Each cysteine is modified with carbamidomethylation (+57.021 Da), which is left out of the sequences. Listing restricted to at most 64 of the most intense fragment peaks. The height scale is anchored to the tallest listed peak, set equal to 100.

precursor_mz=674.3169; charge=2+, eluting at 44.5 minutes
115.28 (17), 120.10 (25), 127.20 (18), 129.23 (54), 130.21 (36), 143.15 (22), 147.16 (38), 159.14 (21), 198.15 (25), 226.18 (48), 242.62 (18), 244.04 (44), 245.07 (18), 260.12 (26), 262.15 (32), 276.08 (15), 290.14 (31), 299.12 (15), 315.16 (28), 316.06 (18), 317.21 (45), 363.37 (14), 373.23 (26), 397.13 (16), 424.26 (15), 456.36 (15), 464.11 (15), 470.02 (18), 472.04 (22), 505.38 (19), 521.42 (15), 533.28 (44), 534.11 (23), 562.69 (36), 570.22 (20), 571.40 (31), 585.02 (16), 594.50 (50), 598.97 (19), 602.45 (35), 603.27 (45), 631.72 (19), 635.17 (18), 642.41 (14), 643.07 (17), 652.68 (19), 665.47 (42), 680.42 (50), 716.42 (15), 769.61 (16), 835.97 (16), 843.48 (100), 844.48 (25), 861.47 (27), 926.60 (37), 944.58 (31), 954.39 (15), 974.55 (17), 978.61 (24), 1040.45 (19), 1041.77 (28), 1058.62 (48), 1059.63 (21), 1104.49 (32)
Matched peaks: 147.16 [y(1)+ +K], 260.12 [y(2)+ +L], 317.21 [y(3)+ +G], 533.28 [y(5)+ +SE], 680.42 [y(6)+ +F], 843.48 [y(7)+ +Y], 944.58 [y(8)+ +T], 1058.62 [y(9)+ +N], 603.27 [y(10)++ +M[+15.9949]], 143.15 [b(2)+ +AA], 290.14 [b(3)+ +M[+15.9949]], 505.38 [b(5)+ +NT], 129.23 [y(1)-H2O+], 1040.45 [y(9)-H2O+], 115.28 [a(2)+], 262.15 [a(3)+], 665.47 [precursor-H2O++], 120.10 [Imm-F], 844.48 [y(7)+ M+1], 1059.63 [y(9)+ M+1]
Proposed peptide: AAM[+15.9949]NTYFSEGLK
Posterior probability: 99%
Molecular formula: C59H90N14O20S | Monoisotopic mass: 1346.6177 Da | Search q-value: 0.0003 | Observed mass: 1346.619 Da

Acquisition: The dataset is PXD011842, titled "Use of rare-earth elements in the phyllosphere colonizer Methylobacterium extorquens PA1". The sample originates from Methylorubrum extorquens PA1. Recorded for this sample: strain: PA1; material: bacterial cells. Digestion: trypsin. Tandem mass spectra were obtained on Orbitrap Fusion by means of HCD fragmentation. Low-resolution MS/MS; allow 0.5 m/z on fragment masses.